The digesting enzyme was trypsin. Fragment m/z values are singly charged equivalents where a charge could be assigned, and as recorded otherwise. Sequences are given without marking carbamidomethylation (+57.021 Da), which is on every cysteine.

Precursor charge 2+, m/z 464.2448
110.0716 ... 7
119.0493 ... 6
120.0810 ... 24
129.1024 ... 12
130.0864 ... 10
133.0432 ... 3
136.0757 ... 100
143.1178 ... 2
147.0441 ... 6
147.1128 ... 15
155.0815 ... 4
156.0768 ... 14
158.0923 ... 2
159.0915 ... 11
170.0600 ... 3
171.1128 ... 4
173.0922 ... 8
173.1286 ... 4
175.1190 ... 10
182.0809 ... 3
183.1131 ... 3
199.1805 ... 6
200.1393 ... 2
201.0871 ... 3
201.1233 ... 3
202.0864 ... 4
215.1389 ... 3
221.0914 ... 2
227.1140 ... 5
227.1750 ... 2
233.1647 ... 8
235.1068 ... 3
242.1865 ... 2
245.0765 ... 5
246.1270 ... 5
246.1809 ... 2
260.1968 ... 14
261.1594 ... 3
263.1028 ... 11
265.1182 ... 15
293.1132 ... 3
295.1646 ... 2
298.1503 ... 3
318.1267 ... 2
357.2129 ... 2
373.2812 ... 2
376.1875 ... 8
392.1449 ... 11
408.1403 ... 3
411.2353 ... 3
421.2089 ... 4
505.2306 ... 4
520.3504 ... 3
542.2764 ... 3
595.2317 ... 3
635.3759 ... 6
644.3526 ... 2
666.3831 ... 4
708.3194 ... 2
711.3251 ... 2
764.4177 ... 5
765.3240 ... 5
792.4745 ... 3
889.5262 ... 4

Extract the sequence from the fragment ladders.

Precursor m/z 464.2448 at 2+ works out to 926.475 Da neutral mass.

For the y series, read from the C-terminus and start from water plus a proton (19.018):
y1 147.1128: +128.0950 = K
y2 260.1968: +113.0840 = L/I
y3 373.2812: +113.0844 = L/I
y4 520.3504: +147.0692 = F
y5 635.3759: +115.0255 = D
y6 764.4177: +129.0418 = E
Between the last y ion and the whole peptide (MH+): 163.06 = Y

From the N-terminus, the b series, with one proton (1.007) as its origin:
b2 293.1132: +292.1059 = a gap that fits E + Y (order open)
b3 408.1403: +115.0271 = D

The peptide assignment is YEDFIIK, for which the calculated mass is 926.475 Da. The ladders do not distinguish L from I.

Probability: 99%
Peak annotations: 136.0757 = imm Y, 120.0810 = imm F, 265.1182 = a2, 147.1128 = y1, 260.1968 = y2, 129.1024 = y1-H2O, 392.1449 = EDF internal, 263.1028 = DF internal, 130.0864 = y1-NH3, 233.1647 = FI-CO internal, 376.1875 = DFI internal, 199.1805 = II-CO internal, 635.3759 = y5, 245.0765 = ED internal, 764.4177 = y6, 505.2306 = EDFI internal, 293.1132 = b2, 520.3504 = y4, 261.1594 = FI internal, 408.1403 = b3, 235.1068 = DF-CO internal, 373.2812 = y3, 242.1865 = y2-H2O, 227.1750 = II internal